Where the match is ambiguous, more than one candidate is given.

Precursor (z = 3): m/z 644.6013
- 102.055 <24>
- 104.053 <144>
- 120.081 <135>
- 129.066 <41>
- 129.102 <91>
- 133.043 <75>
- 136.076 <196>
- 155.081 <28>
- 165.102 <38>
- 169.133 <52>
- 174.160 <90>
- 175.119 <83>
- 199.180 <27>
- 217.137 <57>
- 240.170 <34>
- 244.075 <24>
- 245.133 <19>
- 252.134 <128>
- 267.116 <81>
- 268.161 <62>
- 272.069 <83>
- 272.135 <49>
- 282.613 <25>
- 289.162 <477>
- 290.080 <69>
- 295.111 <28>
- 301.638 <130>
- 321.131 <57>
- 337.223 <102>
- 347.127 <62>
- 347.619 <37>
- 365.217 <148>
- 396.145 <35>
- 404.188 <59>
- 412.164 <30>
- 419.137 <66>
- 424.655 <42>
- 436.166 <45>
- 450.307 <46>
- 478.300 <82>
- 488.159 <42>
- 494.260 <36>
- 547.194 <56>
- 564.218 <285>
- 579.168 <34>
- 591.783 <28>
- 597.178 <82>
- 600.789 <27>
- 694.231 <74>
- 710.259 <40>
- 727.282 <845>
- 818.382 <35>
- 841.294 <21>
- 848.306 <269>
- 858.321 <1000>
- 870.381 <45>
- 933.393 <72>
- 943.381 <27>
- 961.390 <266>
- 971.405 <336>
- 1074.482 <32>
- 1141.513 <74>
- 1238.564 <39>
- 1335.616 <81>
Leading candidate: EC(+57.02)FC(+57.02)PPGLIMYC(+57.02)DNR (high)
Calculated monoisotopic mass: 1930.7834 Da; Precursor error: -0.7 ppm; Share of listed intensity explained: 82%; Observed mass: 1930.782 Da
What each peak is: 102.055 = a1 | 104.053 = Imm-M | 120.081 = Imm-F | 133.043 = Imm-C(cam) | 136.076 = Imm-Y | 155.081 = int PG | 175.119 = y1 | 217.137 = int IM-CO | 245.133 = int IM | 252.134 = int PPG | 267.116 = int MY-CO | 272.069 = b2-H2O | 272.135 = y2-NH3 | 282.613 = y4++ | 289.162 = y2 | 290.080 = b2 | 295.111 = int MY | 365.217 = int PPGL | 404.188 = y3 | 412.164 = int C(+57.02)PPG | 419.137 = b3-H2O | 478.300 = int PPGLI | 547.194 = y4-NH3 | 564.218 = y4 | 579.168 = b4-H2O | 597.178 = b4 | 694.231 = b5 | 710.259 = y5-NH3 | 727.282 = y5 | 841.294 = y6-NH3 | 848.306 = b7 | 858.321 = y6 | 933.393 = a8 | 943.381 = b8-H2O | 961.390 = b8 | 971.405 = y7 | 1074.482 = b9 | 1141.513 = y9 | 1238.564 = y10 | 1335.616 = y11

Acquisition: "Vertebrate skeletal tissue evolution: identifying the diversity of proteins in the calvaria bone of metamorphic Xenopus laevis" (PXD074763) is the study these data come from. The sample material stems from Xenopus laevis. The sample: material: calvaria bone (frontoparietal); time: stage NF60 (metamorphic tadpole). Enzyme: trypsin. The mass spectrometer was Q Exactive HF-X. Peaks come from MaxQuant's processed lists, in which most multiply charged fragments are given as 1+.